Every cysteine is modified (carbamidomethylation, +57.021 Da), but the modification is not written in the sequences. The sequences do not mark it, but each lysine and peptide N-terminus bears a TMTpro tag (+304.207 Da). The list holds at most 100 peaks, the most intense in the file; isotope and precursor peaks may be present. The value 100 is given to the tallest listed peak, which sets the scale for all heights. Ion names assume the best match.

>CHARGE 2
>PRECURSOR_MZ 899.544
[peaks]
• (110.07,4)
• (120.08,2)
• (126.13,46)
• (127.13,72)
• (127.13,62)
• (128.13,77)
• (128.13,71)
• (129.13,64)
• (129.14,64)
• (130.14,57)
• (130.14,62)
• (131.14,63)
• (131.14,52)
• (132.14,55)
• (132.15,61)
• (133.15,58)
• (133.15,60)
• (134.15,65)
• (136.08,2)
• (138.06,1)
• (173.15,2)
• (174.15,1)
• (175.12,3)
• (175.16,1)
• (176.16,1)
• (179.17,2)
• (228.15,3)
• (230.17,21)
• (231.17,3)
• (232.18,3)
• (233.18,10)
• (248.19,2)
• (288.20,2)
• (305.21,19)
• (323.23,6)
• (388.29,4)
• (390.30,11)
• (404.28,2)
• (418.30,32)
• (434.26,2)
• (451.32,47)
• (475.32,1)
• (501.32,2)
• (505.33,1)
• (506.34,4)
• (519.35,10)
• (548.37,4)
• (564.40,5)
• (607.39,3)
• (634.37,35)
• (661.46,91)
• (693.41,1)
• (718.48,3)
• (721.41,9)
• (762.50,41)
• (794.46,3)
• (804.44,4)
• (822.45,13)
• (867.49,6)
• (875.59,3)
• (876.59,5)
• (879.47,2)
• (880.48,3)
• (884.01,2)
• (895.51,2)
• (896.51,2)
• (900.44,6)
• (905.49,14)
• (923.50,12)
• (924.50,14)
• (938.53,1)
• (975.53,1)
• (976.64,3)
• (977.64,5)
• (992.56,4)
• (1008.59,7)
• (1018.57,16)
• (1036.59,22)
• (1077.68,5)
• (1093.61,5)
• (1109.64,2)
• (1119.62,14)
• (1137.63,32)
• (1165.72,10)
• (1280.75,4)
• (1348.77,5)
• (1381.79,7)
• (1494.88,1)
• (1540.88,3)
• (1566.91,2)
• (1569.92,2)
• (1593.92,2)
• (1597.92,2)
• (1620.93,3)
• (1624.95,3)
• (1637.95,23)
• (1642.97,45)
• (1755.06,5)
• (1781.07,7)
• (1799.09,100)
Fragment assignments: 451.32 (y1), 564.40 (y2), 661.46 (y3), 762.50 (y4), 875.59 (y5), 976.64 (y6), 1077.68 (y7), 418.30 (b1), 519.35 (b2), 634.37 (b3), 721.41 (b4), 822.45 (b5), 923.50 (b6), 1036.59 (b7), 1137.63 (b8), 804.44 (b5-H2O), 905.49 (b6-H2O), 1018.57 (b7-H2O), 1119.62 (b8-H2O), 390.30 (a1), 693.41 (a4), 794.46 (a5), 895.51 (a6), 1008.59 (a7), 1109.64 (a8), 305.21 (intact tag), 126.13 (tag reporter), 127.13 (tag reporter), 127.13 (tag reporter), 128.13 (tag reporter), 128.13 (tag reporter), 129.13 (tag reporter), 129.14 (tag reporter), 130.14 (tag reporter), 130.14 (tag reporter), 131.14 (tag reporter), 131.14 (tag reporter), 132.14 (tag reporter), 132.15 (tag reporter), 133.15 (tag reporter), 133.15 (tag reporter), 134.15 (tag reporter)
Candidate: LTDSTTITPLK (prob. 0.99)
Mods: only the fixed ones
Theoretical neutral mass: 1797.0745 Da
Bonds covered: 10 of 10
Organism: Python bivittatus
Measured neutral mass: 1797.073 Da

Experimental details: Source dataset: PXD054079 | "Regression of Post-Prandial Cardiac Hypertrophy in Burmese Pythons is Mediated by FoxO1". Species: Python bivittatus. Experimental condition: material: heart ventricle tissue; mixed: pooled feeding timepoints (TMT multiplex). Enzyme: trypsin. The spectra were recorded on Q Exactive HF-X. The peak lists were processed by MaxQuant, which moves fragments of known charge to their 1+ m/z.